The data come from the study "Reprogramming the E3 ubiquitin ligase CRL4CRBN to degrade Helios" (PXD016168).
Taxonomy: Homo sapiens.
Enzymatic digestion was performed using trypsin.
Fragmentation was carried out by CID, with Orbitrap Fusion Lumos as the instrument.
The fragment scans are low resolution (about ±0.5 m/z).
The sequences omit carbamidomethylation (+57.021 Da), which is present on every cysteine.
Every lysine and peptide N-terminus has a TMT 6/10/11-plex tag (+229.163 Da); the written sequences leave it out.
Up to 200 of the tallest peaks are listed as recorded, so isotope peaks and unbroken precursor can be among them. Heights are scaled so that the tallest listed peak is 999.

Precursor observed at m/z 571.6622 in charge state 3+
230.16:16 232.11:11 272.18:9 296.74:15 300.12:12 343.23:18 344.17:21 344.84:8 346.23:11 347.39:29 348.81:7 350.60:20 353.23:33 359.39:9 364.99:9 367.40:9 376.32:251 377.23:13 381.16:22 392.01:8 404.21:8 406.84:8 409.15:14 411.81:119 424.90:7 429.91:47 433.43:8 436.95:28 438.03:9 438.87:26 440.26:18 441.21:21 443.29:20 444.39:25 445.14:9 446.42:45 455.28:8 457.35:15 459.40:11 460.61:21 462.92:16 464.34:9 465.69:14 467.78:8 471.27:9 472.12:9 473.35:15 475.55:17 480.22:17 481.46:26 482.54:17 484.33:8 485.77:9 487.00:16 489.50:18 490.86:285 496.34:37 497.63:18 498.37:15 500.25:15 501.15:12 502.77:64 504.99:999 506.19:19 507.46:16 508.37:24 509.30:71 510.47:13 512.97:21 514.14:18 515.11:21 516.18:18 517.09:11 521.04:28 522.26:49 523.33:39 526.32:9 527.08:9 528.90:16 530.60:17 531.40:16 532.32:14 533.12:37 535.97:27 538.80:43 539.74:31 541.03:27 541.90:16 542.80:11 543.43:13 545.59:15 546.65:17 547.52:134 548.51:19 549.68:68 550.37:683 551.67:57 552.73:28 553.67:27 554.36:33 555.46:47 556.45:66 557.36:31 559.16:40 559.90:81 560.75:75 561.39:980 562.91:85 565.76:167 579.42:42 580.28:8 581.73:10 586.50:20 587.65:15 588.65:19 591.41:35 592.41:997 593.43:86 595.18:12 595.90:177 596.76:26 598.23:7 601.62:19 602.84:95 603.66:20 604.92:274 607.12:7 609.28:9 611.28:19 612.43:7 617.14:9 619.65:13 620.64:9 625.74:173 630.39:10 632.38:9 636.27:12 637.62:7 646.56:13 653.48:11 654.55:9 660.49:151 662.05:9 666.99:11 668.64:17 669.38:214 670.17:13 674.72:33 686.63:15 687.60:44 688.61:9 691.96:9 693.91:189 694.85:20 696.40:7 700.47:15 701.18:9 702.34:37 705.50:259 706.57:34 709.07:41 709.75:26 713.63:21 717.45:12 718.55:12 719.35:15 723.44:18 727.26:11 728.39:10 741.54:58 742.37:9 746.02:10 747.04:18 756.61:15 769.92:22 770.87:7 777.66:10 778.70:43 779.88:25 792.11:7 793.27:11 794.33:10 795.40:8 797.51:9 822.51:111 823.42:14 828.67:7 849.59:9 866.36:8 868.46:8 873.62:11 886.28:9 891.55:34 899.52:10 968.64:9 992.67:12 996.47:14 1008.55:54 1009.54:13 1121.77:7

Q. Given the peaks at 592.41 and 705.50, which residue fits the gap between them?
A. The gap amounts to 113.09; the matching residue is leucine or isoleucine (L/I) at residue mass 113.08.

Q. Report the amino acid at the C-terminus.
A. Lysine, written K.

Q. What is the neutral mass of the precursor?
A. A neutral mass of 1711.965 Da follows from (m/z − 1.00728) × 3.

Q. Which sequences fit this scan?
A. HLVNEWLSEK
Match confidence: almost certain, 99%

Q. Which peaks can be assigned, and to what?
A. y1 at 376.32, y1 13C at 377.23, b5^2 at 411.81, y5^2 at 446.42, b6^2 at 504.99, b7^2 at 561.39, prec-18^3 at 565.76, b3 at 579.42, b3 13C at 580.28, y3 at 592.41, y3 13C at 593.43, b8-18^2 at 595.90, b8^2 at 604.92, b9-18^2 at 660.49, b9^2 at 669.38, y4 at 705.50, y4 13C at 706.57, b5 at 822.51, b5 13C at 823.42, y5 at 891.55, b6 at 1008.55, b6 13C at 1009.54

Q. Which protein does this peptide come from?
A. Inactive histone-lysine N-methyltransferase 2E (KMT2E, Q8IZD2), residues 733 to 742.

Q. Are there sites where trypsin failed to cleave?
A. Zero missed sites.